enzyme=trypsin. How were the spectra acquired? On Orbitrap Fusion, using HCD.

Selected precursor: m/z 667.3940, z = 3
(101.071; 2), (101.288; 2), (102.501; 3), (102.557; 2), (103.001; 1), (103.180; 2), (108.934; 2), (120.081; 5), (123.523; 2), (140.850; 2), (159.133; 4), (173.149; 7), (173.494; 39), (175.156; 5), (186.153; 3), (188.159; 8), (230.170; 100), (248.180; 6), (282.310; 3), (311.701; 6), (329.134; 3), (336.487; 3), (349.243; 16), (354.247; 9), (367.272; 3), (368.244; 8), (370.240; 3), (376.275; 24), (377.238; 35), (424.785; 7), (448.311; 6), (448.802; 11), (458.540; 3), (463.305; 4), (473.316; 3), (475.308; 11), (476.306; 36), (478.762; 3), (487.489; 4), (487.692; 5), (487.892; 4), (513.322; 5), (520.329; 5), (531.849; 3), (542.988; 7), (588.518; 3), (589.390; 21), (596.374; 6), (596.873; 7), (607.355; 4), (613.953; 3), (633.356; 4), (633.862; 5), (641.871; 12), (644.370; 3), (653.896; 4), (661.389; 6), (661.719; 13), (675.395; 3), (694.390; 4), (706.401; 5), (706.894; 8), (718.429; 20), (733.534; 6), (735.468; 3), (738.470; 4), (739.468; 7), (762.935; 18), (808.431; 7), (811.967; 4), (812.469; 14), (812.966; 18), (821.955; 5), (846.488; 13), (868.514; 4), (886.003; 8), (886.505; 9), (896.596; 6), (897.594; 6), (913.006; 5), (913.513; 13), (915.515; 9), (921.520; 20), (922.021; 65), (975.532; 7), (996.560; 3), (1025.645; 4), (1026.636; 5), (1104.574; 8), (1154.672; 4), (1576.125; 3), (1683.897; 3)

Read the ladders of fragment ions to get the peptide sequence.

At charge 3+, a precursor m/z of 667.3940 gives a neutral mass of 1999.160 Da.

The y ions, taken from the C-terminus, build up from water plus a proton (19.018):
y1 376.275: +357.257 = K(+229.16)
y2 733.534: +357.259 = K(+229.16)
y3 896.596: +163.062 = Y
y4 1025.645: +129.049 = E
y5 1154.672: +129.027 = E
From the last y ion to the whole peptide (MH+): 845.50 = an unread stretch

The b series goes from the N-terminus, and its starting value is a proton (1.007):
b1 377.238: +376.231 = F with the terminal +229.16
b2 476.306: +99.068 = V
b3 589.390: +113.084 = L/I
b4 718.429: +129.039 = E
b5 846.488: +128.059 = Q
b6 975.532: +129.044 = E
b7 1104.574: +129.042 = E
Delta (MH+ - H2O - last b): 877.58 = an unread stretch

For the matched peptide, [TMT6plex]-FVLEQEEYK[TMT6plex]K[TMT6plex], the calculated mass is 1999.160 Da. The steps do not tell L from I, so the letters chosen there are not shown by the ladders.

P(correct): 0.99
Ions assigned: 101.071 imm Q, 120.081 imm F, 230.170 cleaved tag, 349.243 a1+, 367.272 y2++, 376.275 y1+, 377.238 b1+, 448.311 a2+, 448.802 y3++, 476.306 b2+, 513.322 y4++, 589.390 b3+, 633.356 y6-NH3++, 633.862 y6-NH3++ isotope, 641.871 y6++, 661.389 prec-H2O+++, 661.719 prec-NH3+++, 706.401 y7++, 718.429 b4+, 733.534 y2+, 762.935 y8++, 812.469 y9++, 812.966 y9++ isotope, 846.488 b5+, 896.596 y3+, 897.594 y3+ isotope, 975.532 b6+, 1025.645 y4+, 1104.574 b7+, 1154.672 y5+